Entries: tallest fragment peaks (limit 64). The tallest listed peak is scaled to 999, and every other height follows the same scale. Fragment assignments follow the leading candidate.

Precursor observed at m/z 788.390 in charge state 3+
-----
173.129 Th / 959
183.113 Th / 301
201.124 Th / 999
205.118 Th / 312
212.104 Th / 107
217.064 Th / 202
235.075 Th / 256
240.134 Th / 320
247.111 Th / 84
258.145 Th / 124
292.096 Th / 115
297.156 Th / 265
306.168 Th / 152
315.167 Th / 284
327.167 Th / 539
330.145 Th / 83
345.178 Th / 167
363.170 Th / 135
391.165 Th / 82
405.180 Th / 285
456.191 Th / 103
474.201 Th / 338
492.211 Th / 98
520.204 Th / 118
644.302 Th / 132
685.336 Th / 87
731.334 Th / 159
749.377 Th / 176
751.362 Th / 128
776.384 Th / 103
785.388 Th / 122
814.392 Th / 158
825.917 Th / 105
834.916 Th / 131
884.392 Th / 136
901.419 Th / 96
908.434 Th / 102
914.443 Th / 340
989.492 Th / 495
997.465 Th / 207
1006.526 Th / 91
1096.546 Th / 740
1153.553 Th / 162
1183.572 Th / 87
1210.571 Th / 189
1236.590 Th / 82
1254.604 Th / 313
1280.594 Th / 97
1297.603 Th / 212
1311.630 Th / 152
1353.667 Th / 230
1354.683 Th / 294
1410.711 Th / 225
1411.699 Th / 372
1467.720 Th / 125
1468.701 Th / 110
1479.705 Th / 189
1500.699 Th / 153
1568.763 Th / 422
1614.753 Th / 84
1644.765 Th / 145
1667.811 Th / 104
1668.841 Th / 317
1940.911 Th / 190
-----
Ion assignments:
| m/z | ion |
|---|---|
| 173.129 | a2 |
| 183.113 | b2-H2O |
| 201.124 | b2 |
| 205.118 | y2 |
| 240.134 | int. VSA-H2O |
| 258.145 | int. VSA |
| 292.096 | int. M[+15.9949]SG |
| 297.156 | b3-H2O |
| 306.168 | y3 |
| 315.167 | b3 |
| 345.178 | int. SGVT |
| 391.165 | int. VM[+15.9949]SG |
| 405.180 | int. PSYG |
| 520.204 | int. PSYGD |
| 644.302 | b6-H2O |
| 749.377 | b14^2 |
| 776.384 | b15-NH3^2 |
| 814.392 | y16-NH3^2 |
| 825.917 | b16-NH3^2 |
| 1311.630 | b12 |
| 1410.711 | b13 |
| 1479.705 | b14-H2O |
| 1568.763 | b15 |
| 1667.811 | b16 |
| 1940.911 | b19-H2O |
Best hit: LSNPSYGDLNHLVSAVM[+15.9949]SGVTVS, probability 90%
Mods: oxidation on M17
Chemical formula: C101H163N27O36S
Theoretical neutral mass: 2362.1475 Da
Explained intensity: 45%
Residues the ladder does not order: L1-S2, P4-L12, M17-V20, V22-S23

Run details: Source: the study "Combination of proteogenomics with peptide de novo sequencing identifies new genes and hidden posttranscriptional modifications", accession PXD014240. The biological material was derived from Sordaria macrospora. Sample conditions: strain: R19027 (wild type); genotype: wild type; genome: PRJNA391581; material: mycelium; time: 7 days; medium: BMM liquid medium; method: trypsin digestion, pH 8. The sample was digested using trypsin.